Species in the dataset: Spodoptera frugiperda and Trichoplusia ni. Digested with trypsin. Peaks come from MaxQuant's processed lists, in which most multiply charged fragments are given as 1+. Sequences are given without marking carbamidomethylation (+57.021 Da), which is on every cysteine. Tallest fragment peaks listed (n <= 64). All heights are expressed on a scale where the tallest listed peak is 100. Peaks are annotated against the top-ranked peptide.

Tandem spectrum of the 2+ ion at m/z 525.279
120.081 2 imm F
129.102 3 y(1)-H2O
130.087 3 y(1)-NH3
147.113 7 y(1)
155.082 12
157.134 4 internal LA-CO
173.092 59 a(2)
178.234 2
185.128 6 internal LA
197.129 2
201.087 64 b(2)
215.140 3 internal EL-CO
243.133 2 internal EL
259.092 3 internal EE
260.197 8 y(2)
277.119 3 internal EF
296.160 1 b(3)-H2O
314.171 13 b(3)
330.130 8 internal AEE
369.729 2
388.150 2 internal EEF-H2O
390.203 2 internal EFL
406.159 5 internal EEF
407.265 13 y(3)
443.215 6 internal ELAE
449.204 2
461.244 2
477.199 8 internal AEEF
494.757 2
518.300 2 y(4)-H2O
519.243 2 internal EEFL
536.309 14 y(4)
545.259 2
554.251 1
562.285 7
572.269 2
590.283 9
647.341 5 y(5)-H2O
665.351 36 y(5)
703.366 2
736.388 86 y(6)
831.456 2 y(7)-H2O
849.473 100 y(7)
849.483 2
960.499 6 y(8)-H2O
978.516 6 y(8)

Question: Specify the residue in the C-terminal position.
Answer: Residue: lysine (K).

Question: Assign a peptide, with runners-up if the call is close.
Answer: {"AELAEEFLK": "99%"}